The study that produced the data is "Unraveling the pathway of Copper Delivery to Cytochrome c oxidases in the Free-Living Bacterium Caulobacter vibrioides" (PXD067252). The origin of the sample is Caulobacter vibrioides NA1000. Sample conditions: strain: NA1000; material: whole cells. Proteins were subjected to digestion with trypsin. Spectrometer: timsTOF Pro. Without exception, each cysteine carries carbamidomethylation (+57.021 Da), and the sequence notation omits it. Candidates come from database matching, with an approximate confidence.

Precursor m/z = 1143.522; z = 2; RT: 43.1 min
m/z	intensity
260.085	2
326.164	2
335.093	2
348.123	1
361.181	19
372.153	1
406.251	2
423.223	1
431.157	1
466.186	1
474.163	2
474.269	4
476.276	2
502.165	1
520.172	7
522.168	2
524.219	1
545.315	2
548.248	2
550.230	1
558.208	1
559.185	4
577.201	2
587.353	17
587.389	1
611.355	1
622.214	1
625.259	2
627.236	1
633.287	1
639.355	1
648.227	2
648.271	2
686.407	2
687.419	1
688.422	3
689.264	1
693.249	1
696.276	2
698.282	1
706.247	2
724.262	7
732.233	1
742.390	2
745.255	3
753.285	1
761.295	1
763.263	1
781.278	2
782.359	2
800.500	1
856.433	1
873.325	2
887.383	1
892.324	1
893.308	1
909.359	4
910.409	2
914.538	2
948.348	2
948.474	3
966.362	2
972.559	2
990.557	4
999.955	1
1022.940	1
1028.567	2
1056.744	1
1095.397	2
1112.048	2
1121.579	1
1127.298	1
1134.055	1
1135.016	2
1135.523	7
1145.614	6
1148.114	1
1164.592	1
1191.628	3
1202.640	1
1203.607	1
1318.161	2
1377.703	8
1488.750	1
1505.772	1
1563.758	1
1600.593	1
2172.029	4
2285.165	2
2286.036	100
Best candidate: N[+0.9840]GSMEGFGQGEYGGDIVLIGER [98%]
Formula: C97H148N26O36S | Calculated mass: 2285.0270 Da | Intensity explained: 65% | Source protein: Lipoprotein releasing system transmembrane protein lolE (CCNA_02007, A0A0H3C9A2) | Location: 143-164 | Order taken from the database: N1-S3, D15-I16, G20-R22
Matched peaks: 2286.04 [precursor+] | 361.18 [y3+] | 587.35 [y5+] | 1377.70 [y13+] | 520.17 [b5+] | 724.26 [b7+] | 474.27 [y4+] | 559.19 [b6-H2O+] | 1191.63 [y11+] | 948.47 [y18++] | 260.09 [b3+] | 686.41 [y6+] | 781.28 [b8+] | 966.36 [b10+] | 1135.02 [precursor-NH3++] | 1028.57 [y10+] | 706.25 [b7-H2O+] | 1095.40 [b11+] | 948.35 [b10-H2O+] | 577.20 [b6+] | 914.54 [y8+] | 1600.59 [b16+] | 763.26 [b8-H2O+] | 348.12 [int SME] | 372.15 [int GQGE] | 753.29 [a8+] | 502.17 [b5-H2O+] | 892.32 [b9-NH3+] | 1488.75 [y14-NH3+] | 1505.77 [y14+]